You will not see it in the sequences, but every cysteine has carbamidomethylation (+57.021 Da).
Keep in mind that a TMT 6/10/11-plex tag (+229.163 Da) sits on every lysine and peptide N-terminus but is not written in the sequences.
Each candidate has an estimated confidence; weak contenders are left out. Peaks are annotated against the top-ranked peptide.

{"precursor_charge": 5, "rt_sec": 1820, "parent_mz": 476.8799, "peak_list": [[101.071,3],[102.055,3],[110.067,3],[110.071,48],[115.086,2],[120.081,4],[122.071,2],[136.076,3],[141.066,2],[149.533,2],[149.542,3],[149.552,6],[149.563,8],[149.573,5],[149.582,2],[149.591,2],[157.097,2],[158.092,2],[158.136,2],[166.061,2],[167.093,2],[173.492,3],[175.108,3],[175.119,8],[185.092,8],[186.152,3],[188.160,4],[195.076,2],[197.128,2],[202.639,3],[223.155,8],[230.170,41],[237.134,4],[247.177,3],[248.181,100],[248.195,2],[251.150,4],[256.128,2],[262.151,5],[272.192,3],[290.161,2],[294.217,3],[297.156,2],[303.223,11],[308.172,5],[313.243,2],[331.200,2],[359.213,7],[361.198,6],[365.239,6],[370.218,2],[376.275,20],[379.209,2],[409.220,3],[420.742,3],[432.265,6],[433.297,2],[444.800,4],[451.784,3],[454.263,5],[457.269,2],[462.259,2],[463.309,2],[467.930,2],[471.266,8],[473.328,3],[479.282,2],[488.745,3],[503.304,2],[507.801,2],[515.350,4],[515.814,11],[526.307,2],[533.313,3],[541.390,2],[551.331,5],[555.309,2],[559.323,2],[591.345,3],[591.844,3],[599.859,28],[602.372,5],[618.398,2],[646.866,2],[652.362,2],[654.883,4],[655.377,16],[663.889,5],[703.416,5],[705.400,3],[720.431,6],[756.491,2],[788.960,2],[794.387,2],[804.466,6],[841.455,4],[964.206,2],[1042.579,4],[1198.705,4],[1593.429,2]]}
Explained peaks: y1 +K (376.275); y5^2 (451.784); y6^2 +Q (515.814); y7^2 +A (551.331); y8 +P (1198.705); y8^2 (599.859); y9^2 +Q (663.889); y10^2 +I (720.431); y11^2 +H (788.960); y11^3 (526.307); b2 +TT (432.265); b3 +T (533.313); b5 +TA (705.400); b6 +V (804.466); b7^2 +H (471.266); y2-NH3 (515.350); y4-NH3 (756.491); y8-NH3^2 (591.345); y9-H2O^2 (654.883); y9-NH3^2 (655.377); b7-H2O^2 (462.259); a1 (303.223); int QPA (297.156); int AVH (308.172); int HIQ (379.209); int TAVH (409.220); imm. Q (101.071); imm. E (102.055); imm. H (110.071); tag ion (230.170); y8-NH3^2+i (591.844)
ID: TTTTAVHIQPAQEQIRK [confident]
Mods: only the fixed ones; Molecular formula: C98[13C]8H180N28[15N]2O31; Precursor mass error: -0.4 ppm; Bond coverage: 11 of 16; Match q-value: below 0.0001; Residues the ladder does not order: T1-T2, T4-A5, E13-R16

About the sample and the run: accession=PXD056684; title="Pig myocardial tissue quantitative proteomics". Species sampled: Sus scrofa domesticus. Recorded for this sample: strain: Large White; material: myocardial tissue. Proteins were cut into peptides with trypsin. For these measurements the instrument was Orbitrap Fusion and fragmentation was done by HCD.